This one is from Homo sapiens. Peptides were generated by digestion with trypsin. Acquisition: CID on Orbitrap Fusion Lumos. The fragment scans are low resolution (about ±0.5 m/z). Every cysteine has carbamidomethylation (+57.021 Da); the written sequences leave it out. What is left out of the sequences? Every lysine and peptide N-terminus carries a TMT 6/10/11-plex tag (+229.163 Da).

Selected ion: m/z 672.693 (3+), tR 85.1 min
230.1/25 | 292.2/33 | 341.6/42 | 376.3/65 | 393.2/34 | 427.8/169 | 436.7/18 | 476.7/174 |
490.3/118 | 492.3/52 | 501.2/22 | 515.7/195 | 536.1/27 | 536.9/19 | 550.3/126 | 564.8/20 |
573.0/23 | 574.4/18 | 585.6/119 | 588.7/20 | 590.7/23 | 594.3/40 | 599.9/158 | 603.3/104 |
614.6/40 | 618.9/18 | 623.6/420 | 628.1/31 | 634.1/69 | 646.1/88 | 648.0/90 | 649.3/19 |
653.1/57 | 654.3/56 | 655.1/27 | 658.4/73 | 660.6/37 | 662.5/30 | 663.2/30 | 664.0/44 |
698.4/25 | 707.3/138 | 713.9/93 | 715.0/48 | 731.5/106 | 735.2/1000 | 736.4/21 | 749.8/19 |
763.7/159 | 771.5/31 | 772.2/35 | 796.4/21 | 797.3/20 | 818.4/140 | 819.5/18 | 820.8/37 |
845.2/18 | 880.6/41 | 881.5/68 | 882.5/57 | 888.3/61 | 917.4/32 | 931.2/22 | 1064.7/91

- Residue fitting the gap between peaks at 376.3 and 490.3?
  The residue matching the gap of 114.0 is asparagine (N), residue mass 114.0.

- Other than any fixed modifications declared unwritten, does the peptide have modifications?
  Yes. To report: phosphorylation on S3.

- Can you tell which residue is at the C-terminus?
  K = lysine.

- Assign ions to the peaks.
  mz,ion
376.3,y1
490.3,y2
603.3,y3
731.5,y5
818.4,y6
1064.7,y8
476.7,b6++
550.3,b7++
599.9,b8++
707.3,b11++
763.7,b12++
820.8,b13++
292.2,b3-H3PO4++
427.8,b6-H3PO4++
501.2,b7-H3PO4++
594.3,b9-H3PO4++
658.4,b11-H3PO4++
772.2,b13-H3PO4++
819.5,y6 M+1

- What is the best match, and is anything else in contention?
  {"RQS[Phospho]VGDFVSGALNK": 0.99}